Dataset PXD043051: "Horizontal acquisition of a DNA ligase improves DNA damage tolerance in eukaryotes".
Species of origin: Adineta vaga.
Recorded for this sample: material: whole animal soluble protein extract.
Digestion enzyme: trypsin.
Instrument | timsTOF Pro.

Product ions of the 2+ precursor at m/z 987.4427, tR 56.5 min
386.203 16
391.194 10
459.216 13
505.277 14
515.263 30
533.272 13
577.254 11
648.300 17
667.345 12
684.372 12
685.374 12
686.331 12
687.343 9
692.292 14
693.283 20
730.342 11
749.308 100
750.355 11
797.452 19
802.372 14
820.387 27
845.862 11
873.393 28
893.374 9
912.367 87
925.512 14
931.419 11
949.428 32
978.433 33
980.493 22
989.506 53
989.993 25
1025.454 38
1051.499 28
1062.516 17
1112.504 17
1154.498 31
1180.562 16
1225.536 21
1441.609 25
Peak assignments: 391.194 (y(3)+); 577.254 (y(5)+); 692.292 (y(6)+); 749.308 (y(7)+); 912.367 (y(8)+); 1025.454 (y(9)+); 1154.498 (y(10)+); 1225.536 (y(11)+); 1441.609 (y(13)+); 386.203 (b(4)+); 533.272 (b(5)+); 648.300 (b(6)+); 820.387 (b(8)+); 949.428 (b(9)+); 1062.516 (b(10)+); 515.263 (b(5)-H2O+); 802.372 (b(8)-H2O+); 931.419 (b(9)-H2O+); 505.277 (a(5)+); 978.433 (precursor-H2O++)
Interpretation: GINTFDTAEIYGN(deam)GESER
Probability: 98%
Error: +2.9 ppm | Intensity explained: 61% | Cleavages seen: 11 of 17 | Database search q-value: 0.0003 | Observed mass: 1972.871 Da